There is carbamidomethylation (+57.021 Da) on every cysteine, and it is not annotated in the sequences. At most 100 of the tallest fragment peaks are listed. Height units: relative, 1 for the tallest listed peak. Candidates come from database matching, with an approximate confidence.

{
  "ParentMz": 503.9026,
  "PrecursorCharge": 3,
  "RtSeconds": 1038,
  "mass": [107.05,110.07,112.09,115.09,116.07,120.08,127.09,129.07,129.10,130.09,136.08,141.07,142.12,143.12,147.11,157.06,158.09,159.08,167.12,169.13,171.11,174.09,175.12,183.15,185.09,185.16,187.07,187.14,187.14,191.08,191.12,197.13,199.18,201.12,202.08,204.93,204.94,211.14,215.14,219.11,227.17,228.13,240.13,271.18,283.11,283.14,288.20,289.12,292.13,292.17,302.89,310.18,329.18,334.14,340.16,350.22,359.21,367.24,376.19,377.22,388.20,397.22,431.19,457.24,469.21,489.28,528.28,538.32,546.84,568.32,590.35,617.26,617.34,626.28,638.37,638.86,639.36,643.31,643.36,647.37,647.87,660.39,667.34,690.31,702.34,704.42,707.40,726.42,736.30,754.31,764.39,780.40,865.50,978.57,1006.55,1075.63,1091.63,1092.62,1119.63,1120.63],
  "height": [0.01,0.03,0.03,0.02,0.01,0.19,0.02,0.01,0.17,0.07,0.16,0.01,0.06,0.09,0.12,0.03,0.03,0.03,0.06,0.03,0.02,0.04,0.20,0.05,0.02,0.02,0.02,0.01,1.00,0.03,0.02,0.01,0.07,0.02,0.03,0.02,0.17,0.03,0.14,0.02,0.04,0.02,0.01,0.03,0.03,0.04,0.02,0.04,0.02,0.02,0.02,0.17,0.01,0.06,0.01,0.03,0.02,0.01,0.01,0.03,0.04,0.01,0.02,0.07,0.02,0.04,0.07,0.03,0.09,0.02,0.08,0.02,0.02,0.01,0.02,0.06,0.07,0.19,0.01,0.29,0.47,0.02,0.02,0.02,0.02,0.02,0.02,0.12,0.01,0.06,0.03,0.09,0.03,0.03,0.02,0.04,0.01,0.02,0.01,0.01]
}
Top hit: M[+15.9949]YKEEGLN[+0.9840]AFYK
How sure: almost certain, 99%
Molecular formula: C69H100N14O22S
Precursor error: +0.2 ppm
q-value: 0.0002
Species: Mus musculus
Residues the ladder does not order: M1-G6
Assignments: 120.08 is imm F; 129.10 is y1-H2O; 130.09 is y1-NH3; 136.08 is imm Y; 147.11 is y1; 283.11 is a2; 292.17 is y2-H2O; 310.18 is y2; 457.24 is y3; 528.28 is y4; 626.28 is y5-NH3; 643.31 is y5; 690.31 is b6-CH4SO; 736.30 is b6-H2O; 754.31 is b6

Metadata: In terms of species, the sample is from Mus musculus. Conditions of this sample: genotype: wild type; treatment: IgG control pull-down. Peptides were generated by digestion with trypsin. Tandem mass spectra were obtained on Q Exactive by means of HCD fragmentation.